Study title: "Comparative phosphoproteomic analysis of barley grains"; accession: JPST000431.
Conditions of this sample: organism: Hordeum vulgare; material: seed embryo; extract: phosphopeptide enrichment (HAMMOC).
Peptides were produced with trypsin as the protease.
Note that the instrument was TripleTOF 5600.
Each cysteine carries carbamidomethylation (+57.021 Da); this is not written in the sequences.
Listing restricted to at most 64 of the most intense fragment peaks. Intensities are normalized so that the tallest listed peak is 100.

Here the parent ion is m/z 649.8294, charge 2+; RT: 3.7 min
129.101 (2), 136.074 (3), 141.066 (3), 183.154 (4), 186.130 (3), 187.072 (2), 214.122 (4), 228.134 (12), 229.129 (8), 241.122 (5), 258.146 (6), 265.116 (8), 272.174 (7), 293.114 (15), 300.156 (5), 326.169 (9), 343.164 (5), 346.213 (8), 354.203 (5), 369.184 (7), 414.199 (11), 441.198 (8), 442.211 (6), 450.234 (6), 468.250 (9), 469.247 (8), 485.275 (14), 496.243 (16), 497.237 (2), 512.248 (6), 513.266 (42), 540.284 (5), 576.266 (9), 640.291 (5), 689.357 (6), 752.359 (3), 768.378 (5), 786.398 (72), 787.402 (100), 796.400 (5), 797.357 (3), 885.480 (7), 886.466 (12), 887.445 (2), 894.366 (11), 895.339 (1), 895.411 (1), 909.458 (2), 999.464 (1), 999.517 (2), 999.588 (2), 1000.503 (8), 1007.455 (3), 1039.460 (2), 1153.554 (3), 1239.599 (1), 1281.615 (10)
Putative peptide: ADLNVPLDDAQK [99%]
Modified residues: none
Elemental formula: C55H91N15O21
Calculated mass: 1297.6514 Da
Mass error: -5.5 ppm
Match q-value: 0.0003
Precursor neutral mass: 1297.644 Da
Order taken from the database: A1-D2, A10-K12
Peak assignments:
mz,ion
346.213,y3 +AQK
576.266,y5 +DD
689.357,y6 +L
786.398,y7 +P
885.480,y8 +V
999.517,y9 +N
187.072,b2 +AD
300.156,b3 +L
414.199,b4 +N
513.266,b5 +V
258.146,y2-NH3
768.378,y7-H2O
496.243,b5-NH3
1007.455,b10-NH3
485.275,a5
343.164,internal DLN
441.198,internal PLDD